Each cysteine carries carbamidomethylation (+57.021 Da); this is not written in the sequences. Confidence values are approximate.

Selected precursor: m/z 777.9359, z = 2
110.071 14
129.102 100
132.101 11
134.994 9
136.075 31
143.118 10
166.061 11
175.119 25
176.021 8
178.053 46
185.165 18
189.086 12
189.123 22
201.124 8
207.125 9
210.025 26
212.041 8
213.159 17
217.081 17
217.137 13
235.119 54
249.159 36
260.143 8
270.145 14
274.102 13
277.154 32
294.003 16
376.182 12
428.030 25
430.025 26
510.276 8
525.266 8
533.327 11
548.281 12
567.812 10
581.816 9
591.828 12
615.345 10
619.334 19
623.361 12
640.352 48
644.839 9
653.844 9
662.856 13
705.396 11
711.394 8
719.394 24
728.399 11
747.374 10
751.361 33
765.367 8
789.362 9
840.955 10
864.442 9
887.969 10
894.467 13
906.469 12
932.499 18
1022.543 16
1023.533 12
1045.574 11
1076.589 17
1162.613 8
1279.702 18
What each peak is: 110.07 -> Imm-H, 213.16 -> y2-H2O+, 510.28 -> b4+, 533.33 -> y5+, 548.28 -> int(PHLAE), 591.83 -> y11++, 619.33 -> b11++, 623.36 -> b5+, 640.35 -> y12++, 653.84 -> b12-H2O++, 662.86 -> b12++, 719.39 -> b13++, 894.47 -> b8+, 932.50 -> y9+, 1022.54 -> b9+, 1045.57 -> y10+, 1279.70 -> y12+
Candidate sequences: {"KFPHLAEAQKSSLV": "very strong"}
Molecular formula: C71H115N19O20 | Theoretical neutral mass: 1553.8566 Da | Mass error: +0.4 ppm | Explained intensity: 25% | Bonds covered: 9 of 13 | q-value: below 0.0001 | Neutral mass: 1553.857 Da

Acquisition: The study's record names Homo sapiens and Mus musculus. Enzyme used for proteolysis: trypsin. The experiment used Q Exactive as its mass spectrometer.